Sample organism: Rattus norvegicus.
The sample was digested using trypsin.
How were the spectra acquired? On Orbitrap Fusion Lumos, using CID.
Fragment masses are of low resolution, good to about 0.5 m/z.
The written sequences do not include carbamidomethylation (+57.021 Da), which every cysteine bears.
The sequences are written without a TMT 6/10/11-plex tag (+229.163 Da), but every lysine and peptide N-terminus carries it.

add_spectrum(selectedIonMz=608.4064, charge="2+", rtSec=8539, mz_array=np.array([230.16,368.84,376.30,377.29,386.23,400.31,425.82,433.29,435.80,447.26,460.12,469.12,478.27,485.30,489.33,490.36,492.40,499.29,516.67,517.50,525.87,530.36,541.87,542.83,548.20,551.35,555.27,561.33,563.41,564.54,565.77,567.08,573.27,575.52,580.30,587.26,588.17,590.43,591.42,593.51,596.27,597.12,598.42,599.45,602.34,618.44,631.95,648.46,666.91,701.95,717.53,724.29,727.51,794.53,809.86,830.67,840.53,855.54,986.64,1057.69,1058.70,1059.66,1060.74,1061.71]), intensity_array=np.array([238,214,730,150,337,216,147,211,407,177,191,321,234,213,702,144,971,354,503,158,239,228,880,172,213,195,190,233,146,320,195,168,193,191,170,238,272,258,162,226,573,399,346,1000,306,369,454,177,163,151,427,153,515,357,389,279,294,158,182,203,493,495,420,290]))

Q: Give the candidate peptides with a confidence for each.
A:
  GVIVELK (98%)

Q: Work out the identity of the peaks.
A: 376.30 [y1]; 377.29 [y1 isotope]; 386.23 [b2]; 489.33 [y2]; 490.36 [y2 isotope]; 499.29 [b3]; 598.42 [b4]; 599.45 [precursor-18^2]; 618.44 [y3]; 717.53 [y4]; 727.51 [b5]; 830.67 [y5]; 840.53 [b6]